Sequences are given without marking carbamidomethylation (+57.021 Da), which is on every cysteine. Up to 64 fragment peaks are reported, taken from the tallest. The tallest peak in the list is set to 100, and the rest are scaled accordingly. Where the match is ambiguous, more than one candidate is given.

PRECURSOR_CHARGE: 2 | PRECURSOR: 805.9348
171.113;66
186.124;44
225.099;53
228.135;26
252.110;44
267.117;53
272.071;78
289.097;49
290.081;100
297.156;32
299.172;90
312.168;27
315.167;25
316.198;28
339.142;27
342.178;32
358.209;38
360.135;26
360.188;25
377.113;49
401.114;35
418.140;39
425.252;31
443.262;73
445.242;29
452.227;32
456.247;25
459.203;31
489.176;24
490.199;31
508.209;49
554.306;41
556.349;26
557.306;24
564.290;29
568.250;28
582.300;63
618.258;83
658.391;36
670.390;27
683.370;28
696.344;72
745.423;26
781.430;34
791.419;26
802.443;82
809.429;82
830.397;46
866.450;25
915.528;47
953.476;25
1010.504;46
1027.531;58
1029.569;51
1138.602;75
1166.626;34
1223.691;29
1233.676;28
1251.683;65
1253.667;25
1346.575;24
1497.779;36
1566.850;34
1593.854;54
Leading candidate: KSAASHNIGSGKLGGNL 99%
Explained intensity: 45%
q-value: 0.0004
Protein match: Probable voltage-dependent anion-selective channel (vdac-1, Q21752)
Residues: 43-59
Species: Caenorhabditis elegans
Residues whose order the peaks leave open: K1-A4, N16-L17
Peaks accounted for: {"228.135": "y2-H2O", "315.167": "internal IGSG", "339.142": "internal SHN", "342.178": "y4-H2O", "358.209": "b4", "360.188": "y4", "445.242": "b5", "452.227": "internal SHNI", "456.247": "y5-NH3", "554.306": "a6", "564.290": "b6-H2O", "582.300": "b6", "658.391": "y7", "683.370": "b15++", "696.344": "b7", "745.423": "y8", "781.430": "a8", "791.419": "b8-H2O", "802.443": "y9", "809.429": "b8", "866.450": "b9", "915.528": "y10", "953.476": "b10", "1010.504": "b11", "1029.569": "y11", "1138.602": "b12", "1166.626": "y12", "1223.691": "a13", "1233.676": "b13-H2O", "1251.683": "b13", "1253.667": "y13"}

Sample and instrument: Sample: Caenorhabditis elegans. Sample details: strain: syp-4::ha(ie29); gfp::cosa-1(meIs8); genotype: HA-tagged SYP-4, GFP-tagged COSA-1; material: meiotic nuclei from germline; time: young adult (48 hours after L1); medium: peptone-enriched nematode growth medium with E. coli OP50; treatment: bait: anti-HA antibody (SYP-4::HA); extract: anti-HA immunoprecipitation, in-gel digestion. Cleaved with chymotrypsin.